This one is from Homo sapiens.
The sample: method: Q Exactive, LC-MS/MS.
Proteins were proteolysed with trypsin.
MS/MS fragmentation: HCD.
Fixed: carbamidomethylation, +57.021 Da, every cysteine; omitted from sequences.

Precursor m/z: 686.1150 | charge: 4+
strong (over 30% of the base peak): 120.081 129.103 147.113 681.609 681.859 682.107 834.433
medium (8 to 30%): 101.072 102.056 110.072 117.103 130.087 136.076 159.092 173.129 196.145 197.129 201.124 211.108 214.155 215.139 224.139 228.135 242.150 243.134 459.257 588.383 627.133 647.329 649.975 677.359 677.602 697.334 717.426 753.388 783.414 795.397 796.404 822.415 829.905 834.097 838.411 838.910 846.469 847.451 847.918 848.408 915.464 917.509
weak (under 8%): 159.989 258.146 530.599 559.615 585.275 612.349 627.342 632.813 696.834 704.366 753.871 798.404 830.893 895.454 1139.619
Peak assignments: 147.113 [y1 +K], 588.383 [y5], 717.426 [y6 +E], 846.469 [y7 +E], 917.509 [y8 +A], 459.257 [y8²⁺], 704.366 [y18³⁺], 753.388 [y19³⁺ +F], 796.404 [y20³⁺ +E], 834.097 [y21³⁺ +I], 242.150 [b2 +QL], 129.103 [y1-H2O], 130.087 [y1-NH3], 224.139 [b2-H2O], 632.813 [b10-NH3²⁺], 696.834 [b11-H2O²⁺], 697.334 [b11-NH3²⁺], 753.871 [b12-NH3²⁺], 847.918 [b14-NH3²⁺], 101.072 [a1], 214.155 [a2], 681.609 [precursor-H2O⁴⁺], 681.859 [precursor-NH3⁴⁺], 173.129 [internal SL-CO], 197.129 [internal LT-H2O], 201.124 [internal SL], 215.139 [internal LT], 243.134 [internal IE], 102.056 [immonium E], 110.072 [immonium H], 120.081 [immonium F], 682.107 [precursor-NH3⁴⁺ iso1], 834.433 [y21³⁺ iso1]
Candidates:
- QLIEFQHRNDELTSLAEETRALK (90%)
PTMs: none; Protein: Protein Hook homolog 1 (HOOK1, Q9UJC3); Protein's organism: Homo sapiens; Measured neutral mass: 2740.431 Da